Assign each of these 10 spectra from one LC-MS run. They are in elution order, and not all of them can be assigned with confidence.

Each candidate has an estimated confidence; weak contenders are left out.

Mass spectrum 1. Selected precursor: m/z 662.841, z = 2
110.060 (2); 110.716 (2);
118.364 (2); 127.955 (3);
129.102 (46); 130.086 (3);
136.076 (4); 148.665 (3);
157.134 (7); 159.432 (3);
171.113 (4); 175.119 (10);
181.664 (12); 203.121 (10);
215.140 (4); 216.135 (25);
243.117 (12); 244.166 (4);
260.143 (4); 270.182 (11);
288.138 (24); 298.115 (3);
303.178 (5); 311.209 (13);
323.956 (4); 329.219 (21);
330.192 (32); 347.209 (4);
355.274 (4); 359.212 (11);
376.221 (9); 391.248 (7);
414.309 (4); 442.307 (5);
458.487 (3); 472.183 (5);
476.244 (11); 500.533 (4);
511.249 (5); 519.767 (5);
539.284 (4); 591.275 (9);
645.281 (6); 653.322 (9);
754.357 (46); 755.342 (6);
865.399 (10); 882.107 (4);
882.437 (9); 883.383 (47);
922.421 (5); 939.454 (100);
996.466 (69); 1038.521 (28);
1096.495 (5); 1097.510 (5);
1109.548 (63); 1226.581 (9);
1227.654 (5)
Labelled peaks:
  175.119 y(1)
  347.209 y(3)
  476.244 y(4)
  591.275 y(5)
  883.383 y(7)
  996.466 y(8)
  1109.548 y(9)
  216.135 b(2)
  329.219 b(3)
  442.307 b(4)
  311.209 b(3)-H2O
  414.309 a(4)
  355.274 int KLI
  136.076 imm. Y
Best match: SKLIEYDETAR, 99%
Calculated mass: 1323.6670 Da; Bonds covered: 7 of 10; Protein: Chaperonin GroEL 1 (groEL1, P9WPE9)
Another precursor seems to contribute: VGMVGQTNYSAAK (2+, m/z 663.33): b(3) 288.138, y(4) 376.221, y(5) 539.284, y(6) 653.322, y(8) 882.437, y(9) 939.454, y(10) 1038.521, y(12) 1226.581

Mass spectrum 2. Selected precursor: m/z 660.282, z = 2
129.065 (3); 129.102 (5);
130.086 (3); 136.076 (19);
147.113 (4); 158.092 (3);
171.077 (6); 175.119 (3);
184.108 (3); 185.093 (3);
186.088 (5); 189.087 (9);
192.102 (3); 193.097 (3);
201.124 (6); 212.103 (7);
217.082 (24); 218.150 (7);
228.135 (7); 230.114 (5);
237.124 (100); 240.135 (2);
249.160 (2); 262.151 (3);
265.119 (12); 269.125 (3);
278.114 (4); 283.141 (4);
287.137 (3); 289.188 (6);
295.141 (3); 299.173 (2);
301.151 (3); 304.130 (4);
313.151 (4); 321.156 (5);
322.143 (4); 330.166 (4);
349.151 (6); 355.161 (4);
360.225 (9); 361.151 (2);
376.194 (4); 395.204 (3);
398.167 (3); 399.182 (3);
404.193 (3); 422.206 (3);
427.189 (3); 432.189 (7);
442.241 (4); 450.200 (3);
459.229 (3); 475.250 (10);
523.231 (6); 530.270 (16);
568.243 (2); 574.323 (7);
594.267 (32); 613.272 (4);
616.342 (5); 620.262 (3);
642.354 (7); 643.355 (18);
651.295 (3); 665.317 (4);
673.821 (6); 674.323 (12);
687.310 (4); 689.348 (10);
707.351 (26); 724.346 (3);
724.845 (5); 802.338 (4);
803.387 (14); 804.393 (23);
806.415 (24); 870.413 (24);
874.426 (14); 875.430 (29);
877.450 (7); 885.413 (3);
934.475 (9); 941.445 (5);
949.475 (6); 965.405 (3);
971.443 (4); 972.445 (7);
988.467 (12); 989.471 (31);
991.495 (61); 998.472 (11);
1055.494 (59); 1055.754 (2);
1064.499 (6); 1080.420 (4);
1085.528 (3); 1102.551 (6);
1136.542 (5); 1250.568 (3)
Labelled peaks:
  175.119 y(1)
  395.204 y(3)
  687.310 y(5)
  802.338 y(6)
  965.405 y(7)
  1080.420 y(8)
  240.135 b(2)
  355.161 b(3)
  158.092 y(1)-NH3
  321.156 y(2)-NH3
  136.076 imm. Y
Best match: (pyro)-QKDYDEYGYR, 90%
Calculated mass: 1318.5466 Da; Bonds covered: 6 of 9; Protein: Possible oxidoreductase (Rv0044c, P71701)
Another precursor seems to contribute: TDLNANDVDAAAK (2+, m/z 659.32): y(1) 147.113, b(2) 217.082, y(2) 218.150, y(3) 289.188, b(3) 330.166, y(4) 360.225, y(5) 475.250, y(6) 574.323, y(7) 689.348, y(8) 803.387, y(9) 874.426, y(10) 988.467

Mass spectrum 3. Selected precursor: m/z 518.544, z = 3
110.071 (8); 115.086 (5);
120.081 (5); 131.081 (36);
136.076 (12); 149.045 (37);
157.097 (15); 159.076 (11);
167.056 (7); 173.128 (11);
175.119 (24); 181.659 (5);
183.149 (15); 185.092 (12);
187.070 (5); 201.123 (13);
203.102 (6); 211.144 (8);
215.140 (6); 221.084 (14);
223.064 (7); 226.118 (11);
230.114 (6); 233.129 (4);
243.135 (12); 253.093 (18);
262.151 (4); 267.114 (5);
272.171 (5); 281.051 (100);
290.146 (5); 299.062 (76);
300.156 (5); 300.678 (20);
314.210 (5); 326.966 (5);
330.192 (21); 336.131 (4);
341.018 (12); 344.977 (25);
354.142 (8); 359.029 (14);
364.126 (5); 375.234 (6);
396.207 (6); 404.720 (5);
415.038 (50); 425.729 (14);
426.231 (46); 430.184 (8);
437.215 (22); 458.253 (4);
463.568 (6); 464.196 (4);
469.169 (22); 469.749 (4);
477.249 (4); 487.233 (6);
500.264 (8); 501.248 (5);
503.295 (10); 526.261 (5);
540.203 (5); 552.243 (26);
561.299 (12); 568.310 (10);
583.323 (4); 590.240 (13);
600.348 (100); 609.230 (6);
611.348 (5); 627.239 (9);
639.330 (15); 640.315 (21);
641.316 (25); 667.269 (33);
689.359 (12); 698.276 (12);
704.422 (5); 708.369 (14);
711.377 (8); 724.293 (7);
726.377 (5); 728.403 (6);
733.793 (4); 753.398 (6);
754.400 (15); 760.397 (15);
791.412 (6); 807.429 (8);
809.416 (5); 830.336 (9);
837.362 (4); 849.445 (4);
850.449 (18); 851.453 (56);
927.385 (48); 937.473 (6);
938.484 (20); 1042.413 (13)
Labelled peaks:
  175.119 y(1)
  290.146 y(2)
  437.215 y(3)
  552.243 y(4)
  667.269 y(5)
  830.336 y(6)
  927.385 y(7)
  464.196 y(7)++
  1042.413 y(8)
  590.240 y(9)++
  698.276 y(11)++
  733.793 y(12)++
  159.076 b(2)
  627.239 b(6)
  724.293 b(7)
  609.230 b(6)-H2O
  131.081 a(2)
  336.131 int SEH-H2O
  354.142 int SEH
  469.169 int SEHD
  110.071 imm. H
  120.081 imm. F
  136.076 imm. Y
Best match: SASEHDPYDDFDR, 99%
Calculated mass: 1552.6066 Da; Bonds covered: 11 of 12; Protein: Deoxyguanosinetriphosphate triphosphohydrolase-like protein (dgt, P9WNY7)
Another precursor seems to contribute: LPQATGASTQPQLSR (3+, m/z 518.95): b(2) 211.144, y(2) 262.151, y(3) 375.234, y(4) 503.295, b(6) 568.310, y(5) 600.348, b(8) 726.377, y(6) 728.403

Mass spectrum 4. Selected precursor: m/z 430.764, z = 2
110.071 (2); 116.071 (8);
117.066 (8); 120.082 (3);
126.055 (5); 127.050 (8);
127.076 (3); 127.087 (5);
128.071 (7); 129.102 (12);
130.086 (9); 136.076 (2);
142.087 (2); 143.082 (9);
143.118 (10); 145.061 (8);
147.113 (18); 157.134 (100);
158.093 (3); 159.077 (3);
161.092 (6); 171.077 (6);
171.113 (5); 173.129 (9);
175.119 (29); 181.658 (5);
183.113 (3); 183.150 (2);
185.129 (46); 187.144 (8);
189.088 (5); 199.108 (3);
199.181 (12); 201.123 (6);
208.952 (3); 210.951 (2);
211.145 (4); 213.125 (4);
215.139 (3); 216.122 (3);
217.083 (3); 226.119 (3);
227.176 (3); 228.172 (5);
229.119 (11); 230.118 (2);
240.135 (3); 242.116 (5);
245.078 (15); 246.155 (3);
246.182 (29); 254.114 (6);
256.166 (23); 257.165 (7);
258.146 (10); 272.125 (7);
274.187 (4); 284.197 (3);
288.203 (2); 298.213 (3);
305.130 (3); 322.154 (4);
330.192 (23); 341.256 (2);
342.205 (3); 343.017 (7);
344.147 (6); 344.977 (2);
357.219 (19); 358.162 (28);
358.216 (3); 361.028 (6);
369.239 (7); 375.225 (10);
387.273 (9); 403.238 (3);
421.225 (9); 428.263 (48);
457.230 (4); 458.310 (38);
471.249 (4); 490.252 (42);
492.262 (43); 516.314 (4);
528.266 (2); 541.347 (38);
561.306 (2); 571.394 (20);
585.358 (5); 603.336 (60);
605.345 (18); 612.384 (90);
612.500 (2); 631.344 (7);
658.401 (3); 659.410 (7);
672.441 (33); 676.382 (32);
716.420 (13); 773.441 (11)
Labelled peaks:
  175.119 y(1)
  274.187 y(2)
  387.273 y(3)
  458.310 y(4)
  571.394 y(5)
  672.441 y(6)
  189.088 b(2)
  158.093 y(1)-NH3
  257.165 y(2)-NH3
  171.077 b(2)-H2O
  272.125 b(3)-H2O
  161.092 a(2)
Best match: STTLAIVR, 90%
Calculated mass: 859.5127 Da; Bonds covered: 6 of 7; Protein: Deoxyuridine 5'-triphosphate nucleotidohydrolase (dut, P9WNS5)
Another precursor seems to contribute: SGLIDEVK (2+, m/z 430.74): b(2) 145.061, y(1) 147.113, y(2) 246.182, b(3) 258.146, y(3) 375.225, y(4) 490.252, y(5) 603.336, y(6) 716.420, y(7) 773.441

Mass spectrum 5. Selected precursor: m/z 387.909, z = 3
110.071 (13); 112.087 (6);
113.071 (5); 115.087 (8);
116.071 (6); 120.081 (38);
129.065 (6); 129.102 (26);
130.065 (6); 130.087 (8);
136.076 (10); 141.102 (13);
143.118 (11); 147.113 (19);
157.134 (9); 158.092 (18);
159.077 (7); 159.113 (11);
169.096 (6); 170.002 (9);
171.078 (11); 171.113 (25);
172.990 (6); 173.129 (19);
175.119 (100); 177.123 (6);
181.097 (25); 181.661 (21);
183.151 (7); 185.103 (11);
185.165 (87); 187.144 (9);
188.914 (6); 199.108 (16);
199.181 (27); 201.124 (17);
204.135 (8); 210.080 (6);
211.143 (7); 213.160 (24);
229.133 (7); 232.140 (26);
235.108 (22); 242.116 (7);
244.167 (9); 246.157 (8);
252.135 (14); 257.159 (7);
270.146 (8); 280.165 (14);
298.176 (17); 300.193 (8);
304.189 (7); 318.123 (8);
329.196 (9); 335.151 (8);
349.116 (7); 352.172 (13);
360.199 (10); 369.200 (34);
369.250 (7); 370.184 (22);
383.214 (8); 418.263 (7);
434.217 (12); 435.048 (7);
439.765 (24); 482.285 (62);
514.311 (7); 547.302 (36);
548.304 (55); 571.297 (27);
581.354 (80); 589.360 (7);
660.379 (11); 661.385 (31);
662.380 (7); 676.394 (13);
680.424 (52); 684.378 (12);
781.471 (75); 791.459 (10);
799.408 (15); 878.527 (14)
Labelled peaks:
  175.119 y(1)
  232.140 y(2)
  369.200 y(3)
  185.103 y(3)++
  482.285 y(4)
  781.471 y(7)
  878.527 y(8)
  439.765 y(8)++
  213.160 b(2)
  158.092 y(1)-NH3
  352.172 y(3)-NH3
  185.165 a(2)
  141.102 int AP-CO
  143.118 int VA-CO
  169.096 int AP
  171.113 int VA
  173.129 int TV-CO
  181.097 int PT-H2O
  199.108 int PT
  201.124 int TV
  252.135 int APT-H2O
  270.146 int APT
  280.165 int PTV-H2O
  298.176 int PTV
  300.193 int TVV
  110.071 imm. H
  112.087 imm. R-NH3
Best match: IVAPTVVIHGR, 99%
Calculated mass: 1160.7030 Da; Bonds covered: 7 of 10; Protein: Probable lipase/esterase LipG (lipG, P96935)
Another precursor seems to contribute: TDFDLSTHAR (3+, m/z 388.19): y(2) 246.157, y(3) 383.214, y(5) 571.297, y(6) 684.378, y(7) 799.408

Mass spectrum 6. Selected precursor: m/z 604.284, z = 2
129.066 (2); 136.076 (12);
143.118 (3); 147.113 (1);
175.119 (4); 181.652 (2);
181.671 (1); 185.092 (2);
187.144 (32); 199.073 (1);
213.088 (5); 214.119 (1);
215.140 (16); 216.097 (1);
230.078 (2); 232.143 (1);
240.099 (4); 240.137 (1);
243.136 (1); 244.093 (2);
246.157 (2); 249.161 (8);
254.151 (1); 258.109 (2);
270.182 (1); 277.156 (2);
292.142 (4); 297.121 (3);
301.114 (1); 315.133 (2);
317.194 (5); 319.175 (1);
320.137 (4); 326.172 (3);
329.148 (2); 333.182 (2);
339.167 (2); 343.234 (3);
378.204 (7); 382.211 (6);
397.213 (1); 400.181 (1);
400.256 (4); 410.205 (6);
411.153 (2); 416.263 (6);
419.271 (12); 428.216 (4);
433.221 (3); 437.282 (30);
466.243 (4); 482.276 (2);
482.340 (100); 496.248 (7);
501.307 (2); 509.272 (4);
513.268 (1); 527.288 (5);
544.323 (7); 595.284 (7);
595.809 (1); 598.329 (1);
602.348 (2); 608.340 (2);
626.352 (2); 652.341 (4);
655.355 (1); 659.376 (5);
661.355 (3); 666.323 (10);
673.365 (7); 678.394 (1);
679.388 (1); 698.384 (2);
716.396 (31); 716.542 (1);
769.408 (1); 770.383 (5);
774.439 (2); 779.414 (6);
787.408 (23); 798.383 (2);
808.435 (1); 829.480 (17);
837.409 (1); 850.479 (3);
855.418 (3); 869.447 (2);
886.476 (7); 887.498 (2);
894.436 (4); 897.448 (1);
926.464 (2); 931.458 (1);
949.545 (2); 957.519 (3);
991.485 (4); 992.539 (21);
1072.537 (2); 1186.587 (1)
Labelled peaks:
  175.119 y(1)
  232.143 y(2)
  319.175 y(3)
  466.243 y(4)
  595.284 y(5)
  666.323 y(6)
  779.414 y(7)
  894.436 y(8)
  991.485 y(9)
  496.248 y(9)++
  199.073 b(2)-H2O
  411.153 b(4)-H2O
Best match: ESPDLAEFSGR, 90%
Calculated mass: 1206.5517 Da; Bonds covered: 9 of 10; Protein: Probable 6-phosphogluconate dehydrogenase,decarboxylating Gnd2 (gnd2, O06574)
Another precursor seems to contribute: EQGIVVNDAVNEQVAAR (3+, m/z 604.65): y(2) 246.157, b(2) 258.109, b(3) 315.133, y(3) 317.194, y(4) 416.263, b(4) 428.216, b(5) 527.288, y(5) 544.323, b(6) 626.352, y(6) 673.365, y(7) 787.408, b(8) 855.418, y(8) 886.476, b(9) 926.464, y(9) 957.519, y(10) 1072.537, y(11) 1186.587

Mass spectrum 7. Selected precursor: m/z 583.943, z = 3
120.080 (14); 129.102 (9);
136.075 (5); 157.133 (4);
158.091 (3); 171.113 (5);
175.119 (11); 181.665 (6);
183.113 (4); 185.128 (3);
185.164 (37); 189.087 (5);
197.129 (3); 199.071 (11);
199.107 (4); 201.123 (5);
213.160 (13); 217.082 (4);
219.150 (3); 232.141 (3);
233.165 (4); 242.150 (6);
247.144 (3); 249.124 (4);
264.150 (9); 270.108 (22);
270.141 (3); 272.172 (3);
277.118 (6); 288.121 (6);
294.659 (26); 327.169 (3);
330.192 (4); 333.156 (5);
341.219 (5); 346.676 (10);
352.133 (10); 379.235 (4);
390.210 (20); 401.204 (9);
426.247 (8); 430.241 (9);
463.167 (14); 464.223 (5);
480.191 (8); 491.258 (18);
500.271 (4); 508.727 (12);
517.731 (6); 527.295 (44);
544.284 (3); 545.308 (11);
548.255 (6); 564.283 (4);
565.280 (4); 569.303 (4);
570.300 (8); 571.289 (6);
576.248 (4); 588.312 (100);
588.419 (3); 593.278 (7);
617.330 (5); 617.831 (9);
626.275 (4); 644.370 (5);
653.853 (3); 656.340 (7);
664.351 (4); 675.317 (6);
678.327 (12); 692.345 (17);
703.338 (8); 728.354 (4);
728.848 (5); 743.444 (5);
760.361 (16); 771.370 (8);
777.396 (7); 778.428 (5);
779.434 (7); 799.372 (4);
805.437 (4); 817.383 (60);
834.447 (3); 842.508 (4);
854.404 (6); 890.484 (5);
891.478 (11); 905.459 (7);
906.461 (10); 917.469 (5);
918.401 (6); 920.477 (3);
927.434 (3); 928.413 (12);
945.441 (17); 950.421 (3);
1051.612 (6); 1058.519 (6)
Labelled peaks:
  175.119 y(1)
  430.241 y(4)
  527.295 y(5)
  264.150 y(5)++
  656.340 y(6)
  771.370 y(7)
  918.401 y(8)
  675.317 y(12)++
  217.082 b(2)
  288.121 b(3)
  401.204 b(4)
  500.271 b(5)
  158.091 y(1)-NH3
  854.404 y(8)-CH4SO
  199.071 b(2)-H2O
  270.108 b(3)-H2O
  189.087 a(2)
  120.080 imm. F
Best match: DTALVFGQM(ox)DEPPGTR, 99%
Calculated mass: 1748.8039 Da; Bonds covered: 10 of 15; Protein: ATP synthase subunit beta (atpD, P9WPU5)
Another precursor seems to contribute: VIQGFM(ox)IQGGDPTGTGR (3+, m/z 583.96): b(2) 213.160, y(2) 232.141, b(3) 341.219, y(4) 390.210, y(5) 491.258, b(5) 545.308, y(6) 588.312, b(6) 692.345, y(7) 703.338, y(8) 760.361, y(9) 817.383, y(10) 945.441, y(11) 1058.519

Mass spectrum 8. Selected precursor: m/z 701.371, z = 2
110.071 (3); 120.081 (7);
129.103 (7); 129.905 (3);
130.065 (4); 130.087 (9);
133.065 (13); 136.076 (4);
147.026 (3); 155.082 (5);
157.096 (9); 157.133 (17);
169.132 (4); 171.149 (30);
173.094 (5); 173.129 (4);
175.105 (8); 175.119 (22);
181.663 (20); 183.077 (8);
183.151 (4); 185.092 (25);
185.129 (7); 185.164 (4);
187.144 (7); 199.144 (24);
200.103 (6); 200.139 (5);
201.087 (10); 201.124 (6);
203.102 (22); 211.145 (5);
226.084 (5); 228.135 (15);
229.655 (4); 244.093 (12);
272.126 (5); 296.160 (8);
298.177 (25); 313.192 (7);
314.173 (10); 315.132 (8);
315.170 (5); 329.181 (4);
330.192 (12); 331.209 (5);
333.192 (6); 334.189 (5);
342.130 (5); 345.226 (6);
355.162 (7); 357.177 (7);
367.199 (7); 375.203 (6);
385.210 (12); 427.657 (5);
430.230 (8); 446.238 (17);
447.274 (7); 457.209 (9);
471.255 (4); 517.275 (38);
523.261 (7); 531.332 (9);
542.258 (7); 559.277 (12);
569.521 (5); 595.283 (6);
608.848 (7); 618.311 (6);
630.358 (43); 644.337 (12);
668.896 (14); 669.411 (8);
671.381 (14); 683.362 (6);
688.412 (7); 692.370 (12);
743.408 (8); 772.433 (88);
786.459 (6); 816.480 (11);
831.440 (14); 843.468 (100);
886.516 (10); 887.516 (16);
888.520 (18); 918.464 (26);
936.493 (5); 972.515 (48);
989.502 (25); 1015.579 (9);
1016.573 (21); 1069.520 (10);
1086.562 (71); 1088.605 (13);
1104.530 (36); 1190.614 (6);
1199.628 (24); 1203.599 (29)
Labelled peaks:
  175.119 y(1)
  375.203 y(3)
  446.238 y(4)
  517.275 y(5)
  630.358 y(6)
  772.433 y(8)
  843.468 y(9)
  972.515 y(10)
  1086.562 y(11)
  1199.628 y(12)
  203.102 b(2)
  430.230 b(4)
  559.277 b(5)
  1069.520 y(11)-NH3
  185.092 b(2)-H2O
  298.177 b(3)-H2O
  175.105 a(2)
  692.370 precursor-H2O++
  157.133 int AL-CO
  173.094 int EA-CO
  183.077 int EA-H2O
  185.129 int AL
  200.139 int LN-CO
  201.087 int EA
  226.084 int NE-H2O
  228.135 int LN
  244.093 int NE
  272.126 int EAA
  315.132 int NEA
  329.181 int TLN
  357.177 int LNE
Best match: TTLNEAAALAAAER, 99%
Calculated mass: 1400.7260 Da; Bonds covered: 10 of 13; Protein: Conserved protein (Rv1875, O07754)

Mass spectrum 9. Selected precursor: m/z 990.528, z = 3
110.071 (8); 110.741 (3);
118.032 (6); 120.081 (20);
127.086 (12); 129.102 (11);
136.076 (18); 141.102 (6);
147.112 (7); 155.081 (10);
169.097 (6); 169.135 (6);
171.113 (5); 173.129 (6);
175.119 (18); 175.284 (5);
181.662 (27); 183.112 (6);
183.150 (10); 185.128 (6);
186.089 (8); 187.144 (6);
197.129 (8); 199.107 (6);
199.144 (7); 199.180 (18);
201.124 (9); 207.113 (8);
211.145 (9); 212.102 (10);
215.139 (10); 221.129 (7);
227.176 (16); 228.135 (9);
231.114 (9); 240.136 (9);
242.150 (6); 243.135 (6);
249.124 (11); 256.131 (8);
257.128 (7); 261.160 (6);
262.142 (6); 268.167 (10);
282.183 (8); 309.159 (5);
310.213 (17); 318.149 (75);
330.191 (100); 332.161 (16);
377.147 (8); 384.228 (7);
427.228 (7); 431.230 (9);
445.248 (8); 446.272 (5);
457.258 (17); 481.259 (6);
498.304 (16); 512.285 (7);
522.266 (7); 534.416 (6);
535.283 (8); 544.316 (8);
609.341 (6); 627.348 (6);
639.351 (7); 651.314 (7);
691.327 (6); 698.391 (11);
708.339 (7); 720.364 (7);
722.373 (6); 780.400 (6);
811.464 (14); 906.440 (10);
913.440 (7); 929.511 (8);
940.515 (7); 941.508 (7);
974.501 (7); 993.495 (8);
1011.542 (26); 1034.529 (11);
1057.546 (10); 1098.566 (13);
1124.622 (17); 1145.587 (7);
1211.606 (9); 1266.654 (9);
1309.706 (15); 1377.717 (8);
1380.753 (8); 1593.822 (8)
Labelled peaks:
  147.112 y(1)
  498.304 y(4)
  627.348 y(5)
  698.391 y(6)
  811.464 y(7)
  940.515 y(8)
  1011.542 y(9)
  1124.622 y(10)
  1309.706 y(12)
  1380.753 y(13)
  1034.529 y(20)++
  1098.566 y(22)++
  227.176 b(2)
  129.102 y(1)-H2O
  609.341 y(5)-H2O
  310.213 b(3)-H2O
  199.180 a(2)
  186.089 int GAG
  228.135 int VGA
  256.131 int GPT
  257.128 int AGQ
  110.071 imm. H
  120.081 imm. F
Best match: LLTFTVVGAGPTGVEM(ox)AGQIAELAEHTLK, 90%
Calculated mass: 2968.5580 Da; Bonds covered: 13 of 28; Protein: Type II NADH:quinone oxidoreductase Ndh (ndh, P95160)

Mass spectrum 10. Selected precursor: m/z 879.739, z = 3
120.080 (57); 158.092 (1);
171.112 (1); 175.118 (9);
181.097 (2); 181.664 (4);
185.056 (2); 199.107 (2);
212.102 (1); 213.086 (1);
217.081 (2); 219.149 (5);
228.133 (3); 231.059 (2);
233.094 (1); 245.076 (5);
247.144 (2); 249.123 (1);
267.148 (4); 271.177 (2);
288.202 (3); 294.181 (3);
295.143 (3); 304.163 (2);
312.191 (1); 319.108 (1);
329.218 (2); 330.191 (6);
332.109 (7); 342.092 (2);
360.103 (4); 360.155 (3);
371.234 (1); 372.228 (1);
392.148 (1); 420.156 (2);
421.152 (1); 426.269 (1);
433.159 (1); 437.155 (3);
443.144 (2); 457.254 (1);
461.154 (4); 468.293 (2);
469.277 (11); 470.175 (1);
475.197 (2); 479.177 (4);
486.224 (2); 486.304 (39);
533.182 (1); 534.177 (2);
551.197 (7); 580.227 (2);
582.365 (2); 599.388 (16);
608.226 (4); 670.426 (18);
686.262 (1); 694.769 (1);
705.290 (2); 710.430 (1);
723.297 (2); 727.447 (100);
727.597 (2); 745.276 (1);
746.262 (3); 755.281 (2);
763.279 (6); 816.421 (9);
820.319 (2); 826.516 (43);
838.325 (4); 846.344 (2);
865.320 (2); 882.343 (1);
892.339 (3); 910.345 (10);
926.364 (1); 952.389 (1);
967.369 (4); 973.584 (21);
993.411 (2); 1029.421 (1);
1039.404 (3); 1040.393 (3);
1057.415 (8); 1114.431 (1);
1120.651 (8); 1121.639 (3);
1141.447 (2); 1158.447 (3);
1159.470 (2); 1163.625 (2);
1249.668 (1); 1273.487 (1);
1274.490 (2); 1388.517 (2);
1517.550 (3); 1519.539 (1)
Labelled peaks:
  175.118 y(1)
  288.202 y(2)
  486.304 y(4)
  599.388 y(5)
  670.426 y(6)
  727.447 y(7)
  826.516 y(8)
  973.584 y(9)
  1120.651 y(10)
  233.094 b(2)
  437.155 b(4)
  551.197 b(5)
  763.279 b(7)
  910.345 b(8)
  1057.415 b(9)
  1158.447 b(10)
  1273.487 b(11)
  1388.517 b(12)
  1517.550 b(13)
  158.092 y(1)-NH3
  271.177 y(2)-NH3
  372.228 y(3)-NH3
  468.293 y(4)-H2O
  469.277 y(4)-NH3
  582.365 y(5)-NH3
  533.182 b(5)-H2O
  846.344 b(8)-CH4SO
  892.339 b(8)-H2O
  993.411 b(9)-CH4SO
  1039.404 b(9)-H2O
  1040.393 b(9)-NH3
  1141.447 b(10)-NH3
  1029.421 a(9)
  171.112 int PT-CO
  181.097 int PT-H2O
  199.107 int PT
  212.102 int NP
  213.086 int PD
  217.081 int TD
  219.149 int FV-CO
  228.133 int VGA
  231.059 int DD
  245.076 int DE
  247.144 int FV
  249.123 int FT
  267.148 int FF-CO
  294.181 int LPT-H2O
  295.143 int FF
  304.163 int FVG
  312.191 int LPT
  319.108 int GM(ox)N
  332.109 int TDD
  342.092 int DDE-H2O
  360.103 int DDE
  360.155 int PDF
  392.148 int DEF
  420.156 int TGM(ox)N
  461.154 int TDDE
  479.177 int FTDD
  723.297 int PDFFTD
  120.080 imm. F
  1274.490 b(11) iso1
Best match: MTGM(ox)NPDFFTDDEFFVGALPTLR, 65% or M(ox)TGMNPDFFTDDEFFVGALPTLR, 30%
These differ only in where the modification sits.
Protein: Thioesterase TesA (tesA, P9WQD5)

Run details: The sample under study is from Mycobacterium tuberculosis H37Rv. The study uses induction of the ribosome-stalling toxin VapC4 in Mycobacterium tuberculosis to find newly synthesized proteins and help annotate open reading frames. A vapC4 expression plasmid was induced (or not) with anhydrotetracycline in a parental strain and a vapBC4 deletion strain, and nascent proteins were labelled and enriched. Proteins were digested with trypsin. Mass spectrometer used: Orbitrap Eclipse.